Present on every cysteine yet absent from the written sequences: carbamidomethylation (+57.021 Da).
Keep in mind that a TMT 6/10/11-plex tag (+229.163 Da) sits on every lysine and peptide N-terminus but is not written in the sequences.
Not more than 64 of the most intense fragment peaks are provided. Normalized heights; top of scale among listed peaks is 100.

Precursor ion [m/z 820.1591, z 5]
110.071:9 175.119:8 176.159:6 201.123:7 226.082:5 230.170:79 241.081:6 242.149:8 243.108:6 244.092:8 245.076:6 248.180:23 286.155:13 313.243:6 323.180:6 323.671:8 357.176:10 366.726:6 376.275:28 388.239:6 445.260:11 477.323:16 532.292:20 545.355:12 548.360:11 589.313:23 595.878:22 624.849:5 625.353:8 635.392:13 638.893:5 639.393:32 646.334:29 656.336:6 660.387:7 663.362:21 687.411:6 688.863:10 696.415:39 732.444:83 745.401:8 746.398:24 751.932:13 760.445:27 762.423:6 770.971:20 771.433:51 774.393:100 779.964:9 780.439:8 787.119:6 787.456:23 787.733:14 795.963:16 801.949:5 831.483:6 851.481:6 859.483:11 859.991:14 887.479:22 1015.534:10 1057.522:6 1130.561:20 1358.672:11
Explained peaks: 230.170 is whole tag, 242.149 is QL internal, 243.108 is QN internal, 244.092 is QD internal, 245.076 is DE internal, 357.176 is LQD internal, 366.726 is y5^2+, 376.275 is y1, 388.239 is b2, 445.260 is b3, 477.323 is y2, 532.292 is b4, 545.355 is y6^2+, 548.360 is y3, 589.313 is b5, 595.878 is y7^2+, 635.392 is y4, 639.393 is y8^2+, 646.334 is b6, 660.387 is NSTK internal, 687.411 is y9-H2O^2+, 696.415 is y9^2+, 732.444 is y5, 746.398 is a7, 751.932 is y10-NH3^2+, 760.445 is y10^2+, 774.393 is b7, 787.456 is y11-NH3^2+, 795.963 is y11^2+, 831.483 is y12^2+, 851.481 is y13-NH3^2+, 859.483 is a8, 859.991 is y13^2+, 887.479 is b8, 1015.534 is b9, 1130.561 is b10, 1358.672 is b12
Suggested sequence: GTGSGGQLQDLDCS(+79.97)S(+79.97)S(+79.97)DDEGAAQNSTKPSATK 95%
Modified residues: phosphorylation on S14, phosphorylation on S15 and phosphorylation on S16
Precursor mass error: -0.9 ppm
Matched intensity: 73%
Backbone bonds with an ion: 23 of 31
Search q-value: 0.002
Protein match: Signal recognition particle receptor subunit alpha (SRPRA, P08240)
Residues: 283-314
Taxon: Homo sapiens
Order taken from the database: G1-T2, L11-D12, C13-E19

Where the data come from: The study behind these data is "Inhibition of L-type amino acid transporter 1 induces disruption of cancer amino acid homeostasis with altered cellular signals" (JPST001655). The sample was obtained from Homo sapiens. The sample: material: biliary tract cancer cells; strain: KKU-213; time: 30 min; extract: Fe(III)-IMAC phosphopeptide enrichment. Digestion enzyme: trypsin. The measurements were made on Q Exactive.